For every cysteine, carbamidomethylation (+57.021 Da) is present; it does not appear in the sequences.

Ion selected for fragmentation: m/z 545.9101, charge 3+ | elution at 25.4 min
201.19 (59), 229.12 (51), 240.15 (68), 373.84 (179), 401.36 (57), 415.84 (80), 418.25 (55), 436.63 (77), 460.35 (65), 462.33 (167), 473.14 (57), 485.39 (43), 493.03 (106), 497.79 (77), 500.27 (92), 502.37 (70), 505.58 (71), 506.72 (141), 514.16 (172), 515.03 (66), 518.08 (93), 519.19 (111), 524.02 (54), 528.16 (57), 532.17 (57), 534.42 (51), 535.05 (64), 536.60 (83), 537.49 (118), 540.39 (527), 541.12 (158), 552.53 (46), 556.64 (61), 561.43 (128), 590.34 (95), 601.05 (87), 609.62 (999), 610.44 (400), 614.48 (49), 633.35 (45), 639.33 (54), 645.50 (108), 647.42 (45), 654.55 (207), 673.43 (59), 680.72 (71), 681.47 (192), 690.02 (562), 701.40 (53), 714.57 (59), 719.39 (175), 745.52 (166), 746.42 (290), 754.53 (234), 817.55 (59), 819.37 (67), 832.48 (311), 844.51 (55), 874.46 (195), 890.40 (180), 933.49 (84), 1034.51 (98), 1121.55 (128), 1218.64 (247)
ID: KECPSCGAHFWTR (confidence 99%)
Modifications: only the fixed ones
Formula: C70H102N22O20S2
Theoretical neutral mass: 1634.7082 Da
Precursor error: +0.2 ppm
Share of listed intensity explained: 48%
Backbone bonds with an ion: 10 of 12
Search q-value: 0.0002
Order taken from the database: W11-R13
Annotated peaks:
201.19 59 n/a
229.12 51 n/a
240.15 68 b2-H2O+
373.84 179 y5++
401.36 57 n/a
415.84 80 n/a
418.25 55 b3+
436.63 77 n/a
460.35 65 n/a
462.33 167 y3+
473.14 57 n/a
485.39 43 n/a
493.03 106 n/a
497.79 77 n/a
500.27 92 n/a
502.37 70 n/a
505.58 71 n/a
506.72 141 n/a
514.16 172 b9++
515.03 66 n/a
518.08 93 y8++
519.19 111 n/a
524.02 54 n/a
528.16 57 n/a
532.17 57 n/a
534.42 51 n/a
535.05 64 n/a
536.60 83 n/a
537.49 118 n/a
540.39 527 n/a
541.12 158 n/a
552.53 46 n/a
556.64 61 n/a
561.43 128 y9++
590.34 95 n/a
601.05 87 y10-H2O++
609.62 999 y10++
610.44 400 n/a
614.48 49 n/a
633.35 45 n/a
639.33 54 n/a
645.50 108 n/a
647.42 45 n/a
654.55 207 n/a
673.43 59 n/a
680.72 71 n/a
681.47 192 n/a
690.02 562 y11++
701.40 53 n/a
714.57 59 n/a
719.39 175 n/a
745.52 166 y12-H2O++
746.42 290 y5+
754.53 234 y12++
817.55 59 y6+
819.37 67 b7+
832.48 311 n/a
844.51 55 n/a
874.46 195 y7+
890.40 180 b8+
933.49 84 n/a
1034.51 98 y8+
1121.55 128 y9+
1218.64 247 y10+

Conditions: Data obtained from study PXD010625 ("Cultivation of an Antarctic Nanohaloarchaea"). The study cultivates the Antarctic nanohaloarchaeon Candidatus Nanohaloarchaeum antarcticus and shows it depends on the haloarchaeal host Halorubrum lacusprofundi. Proteomics of an enrichment co-culture rich in the nanohaloarchaeon assessed its metabolic pathways and the very large SPEARE protein. Protein from one culture was separated by gel electrophoresis into molecular-weight slices, and each slice was analysed. Sample conditions: run type: fraction series; organism: Candidatus Nanohaloarchaeum antarcticus with Halorubrum lacusprofundi (enrichment co-culture); material: cells (whole cell protein extract); extract: SDS-PAGE gel slice, in-gel trypsin digest; fraction: gel slice 95-175 kDa. Protease used: trypsin. The experiment used Orbitrap Fusion Lumos as its mass spectrometer. Low-resolution MS/MS; allow 0.5 m/z on fragment masses.